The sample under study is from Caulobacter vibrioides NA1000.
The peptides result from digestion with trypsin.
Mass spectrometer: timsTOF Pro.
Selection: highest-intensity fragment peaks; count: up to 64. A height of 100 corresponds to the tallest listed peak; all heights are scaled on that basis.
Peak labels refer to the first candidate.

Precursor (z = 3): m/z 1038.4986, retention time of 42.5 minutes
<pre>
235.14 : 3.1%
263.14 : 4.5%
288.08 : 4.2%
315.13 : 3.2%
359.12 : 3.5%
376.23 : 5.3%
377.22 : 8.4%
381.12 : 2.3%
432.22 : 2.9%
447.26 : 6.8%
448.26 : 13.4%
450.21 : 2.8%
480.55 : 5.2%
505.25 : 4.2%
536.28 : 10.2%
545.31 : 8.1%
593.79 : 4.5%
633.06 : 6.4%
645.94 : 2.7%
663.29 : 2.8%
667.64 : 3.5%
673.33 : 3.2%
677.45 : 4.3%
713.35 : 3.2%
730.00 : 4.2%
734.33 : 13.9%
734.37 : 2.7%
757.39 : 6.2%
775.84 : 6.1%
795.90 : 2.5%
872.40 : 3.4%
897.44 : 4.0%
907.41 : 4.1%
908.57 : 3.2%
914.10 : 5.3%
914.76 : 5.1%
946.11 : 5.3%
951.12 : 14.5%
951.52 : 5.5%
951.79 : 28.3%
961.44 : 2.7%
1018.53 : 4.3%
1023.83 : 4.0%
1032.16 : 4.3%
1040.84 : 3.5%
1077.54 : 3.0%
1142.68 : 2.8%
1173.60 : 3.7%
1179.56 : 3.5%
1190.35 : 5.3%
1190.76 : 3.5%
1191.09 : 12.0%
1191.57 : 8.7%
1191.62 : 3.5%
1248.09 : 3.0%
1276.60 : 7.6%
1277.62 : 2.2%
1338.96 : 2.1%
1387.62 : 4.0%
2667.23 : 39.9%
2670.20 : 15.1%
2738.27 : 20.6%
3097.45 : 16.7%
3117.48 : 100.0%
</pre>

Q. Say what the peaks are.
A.
y4: 432.22
y5 +L: 545.31
y7 +PD: 757.39
y8 +D: 872.40
y10^2 +AK: 536.28
y11^2 +D: 593.79
y14^2 +APA: 713.35
y22^2: 1077.54
y25^2 +DPE: 1248.09
y26^2 +G: 1276.60
y27 +N[Deamidated]: 2667.23
y28 +A: 2738.27
y29^3 +L: 951.12
b2 +VY: 263.14
b3 +L: 376.23
b4 +A: 447.26
b7 +N[Deamidated]GD: 734.33
b14: 1387.62
a2: 235.14
internal AN[Deamidated]GD: 359.12

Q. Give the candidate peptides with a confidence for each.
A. VYLAN[Deamidated]GDPEGAAEVVAMAPADAKDPDLDAAR - very strong